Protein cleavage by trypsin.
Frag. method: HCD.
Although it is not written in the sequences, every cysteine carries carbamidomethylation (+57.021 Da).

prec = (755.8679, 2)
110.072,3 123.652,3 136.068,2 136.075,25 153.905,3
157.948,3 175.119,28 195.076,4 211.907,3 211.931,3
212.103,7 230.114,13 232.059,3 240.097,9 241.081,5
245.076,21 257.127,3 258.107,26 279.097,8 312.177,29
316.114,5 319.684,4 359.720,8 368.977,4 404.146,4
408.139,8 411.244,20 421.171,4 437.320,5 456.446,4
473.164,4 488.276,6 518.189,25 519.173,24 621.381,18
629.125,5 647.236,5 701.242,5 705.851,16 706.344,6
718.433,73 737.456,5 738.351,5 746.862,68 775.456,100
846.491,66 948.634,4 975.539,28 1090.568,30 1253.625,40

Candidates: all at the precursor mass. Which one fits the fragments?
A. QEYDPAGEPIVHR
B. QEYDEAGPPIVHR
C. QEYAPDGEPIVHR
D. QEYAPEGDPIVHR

B, peptide QEYDEAGPPIVHR.

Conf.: 0.99
Marked peaks: 775.456 = y7 | 718.433 = y6 | 746.862 = parent-18^2 | 846.491 = y8 | 1253.625 = y11 | 1090.568 = y10 | 312.177 = y2 | 175.119 = y1 | 975.539 = y9 | 258.107 = b2 | 136.075 = Y immonium | 518.189 = b4-18 | 519.173 = b4-17 | 245.076 = DE internal | 411.244 = y3 | 621.381 = y5 | 230.114 = a2 | 240.097 = b2-18 | 279.097 = YD internal | 408.139 = EYD internal | 359.720 = y6^2 | 488.276 = y9^2 | 241.081 = b2-17 | 316.114 = DEA internal | 647.236 = b5-18 | 404.146 = b3-17 | 421.171 = b3 | 110.072 = H immonium